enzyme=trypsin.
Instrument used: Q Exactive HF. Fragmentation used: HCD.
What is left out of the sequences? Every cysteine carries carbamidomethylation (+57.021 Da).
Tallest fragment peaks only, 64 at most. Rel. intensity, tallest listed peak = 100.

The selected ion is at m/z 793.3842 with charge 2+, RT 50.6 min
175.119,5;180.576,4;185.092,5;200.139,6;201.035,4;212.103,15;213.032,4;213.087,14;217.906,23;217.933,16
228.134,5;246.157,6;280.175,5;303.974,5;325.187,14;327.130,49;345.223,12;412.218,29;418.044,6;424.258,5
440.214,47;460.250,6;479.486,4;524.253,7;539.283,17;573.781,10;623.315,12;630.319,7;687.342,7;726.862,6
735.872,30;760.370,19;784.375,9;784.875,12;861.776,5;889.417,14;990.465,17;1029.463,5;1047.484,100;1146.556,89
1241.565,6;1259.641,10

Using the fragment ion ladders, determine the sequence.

Neutral precursor mass: 1584.754 Da, from m/z 793.3842 at charge 2+.

With water plus a proton (19.018) as the starting point, the y ladder from the C-terminus reads:
y1 175.119: +156.101 = R
y2 246.157: +71.038 = A
y3 345.223: +99.066 = V
y4 460.250: +115.027 = D
y5 623.315: +163.065 = Y
y6 760.370: +137.055 = H
y7 889.417: +129.047 = E
y8 990.465: +101.048 = T
y9 1047.484: +57.019 = G
y10 1146.556: +99.072 = V
y11 1259.641: +113.085 = L/I
From: last y ion; to: whole peptide (MH+); difference: 326.12 = tentatively Y + Y

b series | from N-terminus | start H+ (1.007):
b2 213.087: +212.080 = maybe D + P; order not shown
b3 327.130: +114.043 = N
b4 440.214: +113.084 = L/I
b5 539.283: +99.069 = V

Reading, N- to C-terminus: <gap 212.080>NLVGTEHYDVAR (unresolved stretches are given as masses). Any L could be I.

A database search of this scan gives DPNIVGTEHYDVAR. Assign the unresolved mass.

212.080: DP, 212.080 by calculation
The whole peptide comes to 1584.753 Da, against 1584.754 measured.

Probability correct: 99%
Peak annotations: y1 (175.119), a2 (185.092), int NI-28 (200.139), int PN (212.103), b2 (213.087), int NI (228.134), y2 (246.157), int PNI (325.187), b3 (327.130), y3 (345.223), a4 (412.218), int PNIV (424.258), b4 (440.214), y4 (460.250), y9^2 (524.253), b5 (539.283), y10^2 (573.781), y5 (623.315), y11^2 (630.319), y12^2 (687.342), y13-18^2 (726.862), y13^2 (735.872), y6 (760.370), p-18^2 (784.375), p-17^2 (784.875), y7 (889.417), y8 (990.465), y9 (1047.484), y10 (1146.556), y11 (1259.641)